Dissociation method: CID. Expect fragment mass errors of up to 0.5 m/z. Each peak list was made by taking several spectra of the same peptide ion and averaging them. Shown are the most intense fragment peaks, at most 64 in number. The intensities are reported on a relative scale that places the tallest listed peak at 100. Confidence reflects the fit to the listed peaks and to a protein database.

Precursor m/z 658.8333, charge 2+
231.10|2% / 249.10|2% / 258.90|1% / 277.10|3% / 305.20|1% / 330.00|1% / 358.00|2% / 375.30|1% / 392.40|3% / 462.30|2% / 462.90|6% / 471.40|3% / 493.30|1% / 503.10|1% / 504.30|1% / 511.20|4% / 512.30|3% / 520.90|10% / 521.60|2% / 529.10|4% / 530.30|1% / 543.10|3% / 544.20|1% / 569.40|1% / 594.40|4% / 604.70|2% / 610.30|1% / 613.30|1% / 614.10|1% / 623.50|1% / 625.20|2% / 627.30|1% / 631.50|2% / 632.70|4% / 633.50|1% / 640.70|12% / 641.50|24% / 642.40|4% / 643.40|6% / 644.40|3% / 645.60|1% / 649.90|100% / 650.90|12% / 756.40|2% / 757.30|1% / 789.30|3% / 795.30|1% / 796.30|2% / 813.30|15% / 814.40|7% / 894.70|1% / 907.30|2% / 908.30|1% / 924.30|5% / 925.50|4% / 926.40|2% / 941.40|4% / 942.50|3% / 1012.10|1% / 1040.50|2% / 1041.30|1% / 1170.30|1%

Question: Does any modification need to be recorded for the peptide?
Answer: No, none.

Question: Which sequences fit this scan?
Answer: EFVQGLNHSTGK [99%]

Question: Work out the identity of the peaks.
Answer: b2 at 277.10, y4 at 392.40, y9-H2O(2+) at 462.30, y9(2+) at 471.40, y5-H2O at 511.20, y10(2+) at 520.90, y5 at 529.10, b5-H2O at 543.10, y11(2+) at 594.40, y6-H2O at 625.20, y6 at 643.40, y6 iso1 at 644.40, p-H2O(2+) at 649.90, y8 at 813.30, y8 iso1 at 814.40, y9-NH3 at 924.30, y9 at 941.40, y9 iso1 at 942.50, y10 at 1040.50, y10 iso1 at 1041.30

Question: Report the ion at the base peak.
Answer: m/z 649.90 is p-H2O(2+): the whole peptide after loss of water.